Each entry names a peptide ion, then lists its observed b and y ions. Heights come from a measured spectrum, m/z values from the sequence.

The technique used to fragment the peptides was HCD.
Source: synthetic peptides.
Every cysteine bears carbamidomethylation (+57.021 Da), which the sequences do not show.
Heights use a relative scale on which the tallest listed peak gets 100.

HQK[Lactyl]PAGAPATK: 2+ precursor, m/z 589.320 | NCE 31
[147.113 56] [y1]
[248.160 54] [y2]
[266.125 84] [b2]
[319.198 9] [y3]
[346.180 14] [b6 2+]
[356.703 5] [y8 2+]
[381.698 8] [b7 2+]
[416.250 100] [y4]
[430.225 9] [b8 2+]
[465.743 3] [b9 2+]
[466.241 48] [b3]
[487.287 9] [y5]
[520.790 10] [y10 2+]
[544.309 9] [y6]
[563.294 3] [b4]
[615.346 1] [y7]
[634.331 12] [b5]
[691.352 9] [b6]
[712.399 99] [y8]
[762.389 70] [b7]
[912.515 47] [y9]
[930.479 14] [b9]
[1031.527 5] [b10]
[1040.573 14] [y10]

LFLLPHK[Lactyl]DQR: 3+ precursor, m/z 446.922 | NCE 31
[175.119 10] [y1]
[261.160 36] [b2]
[303.178 43] [y2]
[309.664 1] [y4 2+]
[374.244 3] [b3]
[378.193 24] [y5 2+]
[418.204 6] [y3]
[426.720 100] [y6 2+]
[461.281 1] [b7 2+]
[483.262 12] [y7 2+]
[539.804 9] [y8 2+]
[613.338 5] [y9 2+]
[618.321 14] [y4]
[721.440 1] [b6]
[755.379 11] [y5]
[852.432 45] [y6]
[965.516 5] [y7]
[1078.600 1] [y8]

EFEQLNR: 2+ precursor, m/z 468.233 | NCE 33
[175.119 95] [y1]
[277.118 16] [b2]
[289.162 72] [y2]
[402.246 77] [y3]
[530.305 92] [y4]
[659.347 100] [y5]
[806.416 8] [y6]

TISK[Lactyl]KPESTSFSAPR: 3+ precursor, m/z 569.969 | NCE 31
[172.108 1] [y3 2+]
[175.119 14] [y1]
[215.139 46] [b2]
[272.172 7] [y2]
[289.158 7] [y5 2+]
[302.171 5] [b3]
[343.209 8] [y3]
[428.742 1] [b7 2+]
[430.241 26] [y4]
[502.287 2] [b4]
[522.782 1] [b9 2+]
[539.762 7] [y10 2+]
[566.298 1] [b10 2+]
[577.309 19] [y5]
[603.809 29] [y11 2+]
[664.341 32] [y6]
[683.348 5] [b12 2+]
[703.867 1] [y12 2+]
[747.383 89] [y13 2+]
[765.389 26] [y7]
[803.925 2] [y14 2+]
[852.421 16] [y8]
[981.464 1] [y9]
[1044.557 2] [b9]
[1078.516 100] [y10]
[1131.589 1] [b10]
[1206.611 7] [y11]